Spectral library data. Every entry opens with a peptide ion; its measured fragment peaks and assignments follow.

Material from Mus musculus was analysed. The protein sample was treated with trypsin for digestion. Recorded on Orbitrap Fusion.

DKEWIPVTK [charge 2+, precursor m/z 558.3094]
[129.102 68.5] "y1-H2O"
[136.076 12.1]
[147.112 25.3] "y1"
[169.134 9.5]
[173.498 33.9]
[183.533 8.6]
[184.108 8.6]
[226.119 23.9] "b2-H2O"
[227.101 9.1] "b2-NH3"
[244.131 13.4] "b2"
[248.161 39.5] "y2"
[252.426 8.1]
[257.642 8.3]
[267.143 8.5]
[286.139 11.1]
[298.175 9.1] "internal-PVT"
[307.670 8.8]
[355.159 12.4] "b3-H2O"
[373.173 20.6] "b3"
[389.243 8.3]
[411.610 8.4]
[426.271 9.8] "y4-H2O"
[431.331 9.4]
[444.281 100.0] "y4"
[541.111 8.6]
[548.799 14.7]
[672.327 14.7] "b5"
[727.376 9.0]
[743.450 18.9] "y6"
[744.454 19.6]
[750.904 8.7]
[760.989 8.5]
[785.071 8.8]
[831.451 10.9]
[872.484 22.2] "y7"
[899.471 8.9]
[899.786 8.5]
[922.439 9.3]
[1013.742 8.5]
[1090.819 8.3]
How sure: 0.99

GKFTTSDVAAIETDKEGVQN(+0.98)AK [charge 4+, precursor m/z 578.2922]
[129.102 74.5] "y1-H2O"
[130.086 12.6] "y1-NH3"
[136.076 24.8]
[147.113 26.5] "y1"
[157.133 47.8] "internal-AI-CO"
[185.128 18.4] "internal-AI"
[186.123 24.7] "b2"
[215.139 15.6] "internal-IE-CO"
[218.150 86.1] "y2"
[243.133 18.2] "internal-IE"
[333.177 40.1] "y3"
[404.712 20.0]
[437.737 11.5] "y8^2"
[545.773 45.5] "y10^2"
[592.283 14.4]
[601.289 52.2] "y11-H2O^2"
[610.294 63.2] "y11^2"
[617.325 25.1] "y6"
[619.319 64.5]
[657.320 14.0]
[666.341 13.5]
[666.837 59.2] "y12^2"
[702.356 64.1] "y13^2"
[719.335 15.2] "b7-H2O"
[737.349 100.0] "b7"
[737.874 73.2] "y14^2"
[746.369 31.1] "y7"
[774.360 22.8]
[818.403 12.1] "b8-H2O"
[836.415 37.2] "b8"
[874.469 17.5] "y8"
[877.464 11.9]
[907.451 22.5] "b9"
[914.438 29.6]
[978.488 30.9] "b10"
[989.491 16.9] "y9"
[1002.443 13.0]
[1090.540 28.9] "y10"
[1186.558 12.4]
[1219.591 18.0] "y11"
How sure: 0.98